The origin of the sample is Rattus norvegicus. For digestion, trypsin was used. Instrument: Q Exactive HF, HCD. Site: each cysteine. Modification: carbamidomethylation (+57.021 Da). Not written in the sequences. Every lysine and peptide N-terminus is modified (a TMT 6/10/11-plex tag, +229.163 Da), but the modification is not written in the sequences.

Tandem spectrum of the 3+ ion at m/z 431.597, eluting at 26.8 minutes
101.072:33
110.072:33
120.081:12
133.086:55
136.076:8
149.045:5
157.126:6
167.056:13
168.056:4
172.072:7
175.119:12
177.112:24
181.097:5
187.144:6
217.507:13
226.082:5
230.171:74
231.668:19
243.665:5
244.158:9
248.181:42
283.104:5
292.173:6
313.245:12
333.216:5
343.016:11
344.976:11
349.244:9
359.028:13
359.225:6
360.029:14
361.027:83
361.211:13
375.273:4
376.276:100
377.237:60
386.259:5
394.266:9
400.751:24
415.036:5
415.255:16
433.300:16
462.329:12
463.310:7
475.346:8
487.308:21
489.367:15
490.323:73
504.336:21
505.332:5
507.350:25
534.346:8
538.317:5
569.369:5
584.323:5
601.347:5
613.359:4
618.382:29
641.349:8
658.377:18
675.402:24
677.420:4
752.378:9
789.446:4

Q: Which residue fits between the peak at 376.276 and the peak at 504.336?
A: The difference is 128.060, which corresponds to glutamine (Q), residue mass 128.059.

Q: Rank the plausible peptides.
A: FIQGNQK
Probability: 99%
Also possible: none

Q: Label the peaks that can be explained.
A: immonium Q (101.072), immonium F (120.081), whole tag (230.171), y2-NH3^2 (244.158), a1 (349.244), y1 (376.276), b1 (377.237), a2 (462.329), y2-NH3 (487.308), b2 (490.323), y2 (504.336), b3 (618.382), b4-NH3 (658.377), b4 (675.402), b5 (789.446)

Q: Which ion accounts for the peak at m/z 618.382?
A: m/z 618.382 is labelled b3, which refers to the first 3 residues (FIQ), charge 1+.

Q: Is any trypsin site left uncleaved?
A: Missed sites: 0.